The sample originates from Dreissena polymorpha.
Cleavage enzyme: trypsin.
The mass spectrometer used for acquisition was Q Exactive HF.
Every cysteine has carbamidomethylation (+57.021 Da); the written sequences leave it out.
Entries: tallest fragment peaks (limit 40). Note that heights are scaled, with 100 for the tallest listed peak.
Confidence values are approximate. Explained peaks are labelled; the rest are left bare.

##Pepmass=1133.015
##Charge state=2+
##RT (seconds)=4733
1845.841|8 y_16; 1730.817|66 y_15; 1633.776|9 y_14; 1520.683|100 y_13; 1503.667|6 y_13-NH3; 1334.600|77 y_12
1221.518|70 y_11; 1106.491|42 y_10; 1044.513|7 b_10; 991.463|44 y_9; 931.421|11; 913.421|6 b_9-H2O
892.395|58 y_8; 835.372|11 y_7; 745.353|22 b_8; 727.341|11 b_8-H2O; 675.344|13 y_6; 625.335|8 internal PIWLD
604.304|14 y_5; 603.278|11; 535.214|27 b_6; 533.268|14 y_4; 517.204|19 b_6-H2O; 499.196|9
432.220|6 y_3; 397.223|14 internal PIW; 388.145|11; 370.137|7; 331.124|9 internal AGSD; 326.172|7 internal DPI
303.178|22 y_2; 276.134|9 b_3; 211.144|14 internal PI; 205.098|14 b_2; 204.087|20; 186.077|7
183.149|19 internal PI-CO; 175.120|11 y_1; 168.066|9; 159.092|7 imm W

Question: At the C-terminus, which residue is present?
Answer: Arginine (R).

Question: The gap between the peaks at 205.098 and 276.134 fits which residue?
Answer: The residue matching the gap of 71.036 is alanine (A), residue mass 71.037.

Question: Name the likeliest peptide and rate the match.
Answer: FGAGSDPIWLDDVGCAATEQR (confidence 0.99)

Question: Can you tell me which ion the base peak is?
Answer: m/z 1520.683 is y_13: the last 13 residues (WLDDVGCAATEQR), charge 1+.

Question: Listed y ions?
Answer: y1, y2, y3, y4, y5, y6, y7, y8, y9, y10, y11, y12, y13, y14, y15 and y16.

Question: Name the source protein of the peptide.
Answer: Uncharacterized protein (DPMN_153448, A0A9D4FPZ4), residues 94 to 114.

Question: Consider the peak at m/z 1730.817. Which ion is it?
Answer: Ion y_15 is the peak at m/z 1730.817: the last 15 residues (PIWLDDVGCAATEQR), charge 1+.